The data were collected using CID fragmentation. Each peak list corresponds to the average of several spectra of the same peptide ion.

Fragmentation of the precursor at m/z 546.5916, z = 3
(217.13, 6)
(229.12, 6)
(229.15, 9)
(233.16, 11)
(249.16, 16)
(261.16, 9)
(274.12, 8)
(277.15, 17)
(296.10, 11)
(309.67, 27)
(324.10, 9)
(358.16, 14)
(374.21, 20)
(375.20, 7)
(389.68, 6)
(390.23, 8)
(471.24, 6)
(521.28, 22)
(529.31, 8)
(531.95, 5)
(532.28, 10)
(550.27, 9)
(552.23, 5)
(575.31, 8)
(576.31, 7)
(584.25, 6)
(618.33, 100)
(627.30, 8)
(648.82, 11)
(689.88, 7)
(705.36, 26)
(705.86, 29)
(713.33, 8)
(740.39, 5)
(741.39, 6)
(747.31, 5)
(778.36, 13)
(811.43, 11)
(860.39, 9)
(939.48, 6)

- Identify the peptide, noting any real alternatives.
  * LYIC(cam)YFC(cam)PFAQR - 0.99

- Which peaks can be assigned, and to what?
  - 374.21: y3
- 521.28: y4
- 618.33: y5
- 309.67: y5^2
- 778.36: y6
- 389.68: y6^2
- 277.15: b2
- 390.23: b3
- 550.27: b4
- 713.33: b5
- 860.39: b6
- 249.16: a2
- 274.12: int. IC(cam)
- 296.10: int. C(cam)Y-CO
- 324.10: int. C(cam)Y
- 584.25: int. IC(cam)YF

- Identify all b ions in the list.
  b2, b3, b4, b5 and b6.

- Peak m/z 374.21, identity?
  m/z 374.21 represents y3, namely the last 3 residues (AQR), charge 1+.

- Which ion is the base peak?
  Peak at m/z 618.33, assigned y5: the last 5 residues (PFAQR), charge 1+.